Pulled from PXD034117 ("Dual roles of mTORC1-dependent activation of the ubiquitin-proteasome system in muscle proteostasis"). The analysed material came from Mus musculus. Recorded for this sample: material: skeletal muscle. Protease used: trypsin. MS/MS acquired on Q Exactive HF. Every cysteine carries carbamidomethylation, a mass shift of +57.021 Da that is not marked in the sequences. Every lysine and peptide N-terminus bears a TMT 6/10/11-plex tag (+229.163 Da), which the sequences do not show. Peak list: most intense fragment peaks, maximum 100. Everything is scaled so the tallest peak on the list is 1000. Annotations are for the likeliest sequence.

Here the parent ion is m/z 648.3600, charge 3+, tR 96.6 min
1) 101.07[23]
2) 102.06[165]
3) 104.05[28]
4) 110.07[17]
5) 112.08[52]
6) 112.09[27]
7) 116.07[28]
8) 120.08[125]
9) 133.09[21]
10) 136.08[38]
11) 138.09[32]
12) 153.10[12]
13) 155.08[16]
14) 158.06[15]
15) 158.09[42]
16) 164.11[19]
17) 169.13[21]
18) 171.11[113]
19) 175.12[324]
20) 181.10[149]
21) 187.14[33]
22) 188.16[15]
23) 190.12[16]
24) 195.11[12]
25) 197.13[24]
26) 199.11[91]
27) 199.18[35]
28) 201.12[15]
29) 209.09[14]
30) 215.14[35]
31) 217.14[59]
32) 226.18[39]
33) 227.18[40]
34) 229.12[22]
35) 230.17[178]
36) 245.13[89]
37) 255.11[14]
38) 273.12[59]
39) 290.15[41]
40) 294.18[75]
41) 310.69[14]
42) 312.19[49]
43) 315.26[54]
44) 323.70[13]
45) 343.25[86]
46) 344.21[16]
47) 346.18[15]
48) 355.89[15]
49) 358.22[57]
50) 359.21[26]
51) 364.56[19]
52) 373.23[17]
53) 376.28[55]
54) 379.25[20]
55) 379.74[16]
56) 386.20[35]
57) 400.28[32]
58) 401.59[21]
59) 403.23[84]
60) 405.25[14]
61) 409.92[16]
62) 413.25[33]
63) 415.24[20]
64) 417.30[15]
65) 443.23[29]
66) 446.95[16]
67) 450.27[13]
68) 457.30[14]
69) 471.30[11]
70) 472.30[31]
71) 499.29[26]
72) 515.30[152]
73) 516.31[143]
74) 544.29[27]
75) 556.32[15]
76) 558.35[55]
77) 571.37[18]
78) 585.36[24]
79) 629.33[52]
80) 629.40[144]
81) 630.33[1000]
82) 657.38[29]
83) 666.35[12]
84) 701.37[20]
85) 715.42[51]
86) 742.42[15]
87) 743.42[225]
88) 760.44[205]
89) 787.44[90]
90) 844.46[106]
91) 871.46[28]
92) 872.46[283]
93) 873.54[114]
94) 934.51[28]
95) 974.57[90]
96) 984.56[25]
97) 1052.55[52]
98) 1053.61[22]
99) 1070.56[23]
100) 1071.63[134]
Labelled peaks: 175.12 y1 +R, 290.15 y2 +D, 403.23 y3 +L, 516.31 y4 +L, 629.40 y5 +L, 760.44 y6 +M, 974.57 y8 +TL, 1071.63 y9 +P, 657.38 y11++ +LE, 343.25 b1 +L, 400.28 b2 +G, 515.30 b3 +D, 630.33 b4 +D, 743.42 b5 +L, 872.46 b6 +E, 1070.56 b8 +PT, 158.09 y1-NH3, 273.12 y2-NH3, 386.20 y3-NH3, 499.29 y4-NH3, 1053.61 y9-H2O, 1052.55 b8-H2O, 315.26 a1, 715.42 a5, 844.46 a6, 171.11 int(PT-CO), 181.10 int(PT-H2O), 187.14 int(TL-CO), 197.13 int(TL-H2O), 199.11 int(PT), 199.18 int(LL-CO), 201.12 int(DL-CO), 215.14 int(TL), 217.14 int(LM-CO), 227.18 int(LL), 229.12 int(DL), 245.13 int(LM), 294.18 int(PTL-H2O), 312.19 int(PTL), 346.18 int(TLM), 358.22 int(LML), 443.23 int(PTLM), 471.30 int(LMLL), 556.32 int(PTLML), 102.06 immonium E, 104.05 immonium M, 112.09 immonium R-NH3, 230.17 tag ion
Proposed peptides:
#1 LGDDLEPTLMLLLDR | 90%
Elemental formula: C83[13C]4H148N19[15N]O27S; Mass error: -3.4 ppm; Intensity explained: 77%; Bond coverage: 14 of 14; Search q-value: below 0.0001; Organism: Mus musculus; Order not fixed by the main ion series: none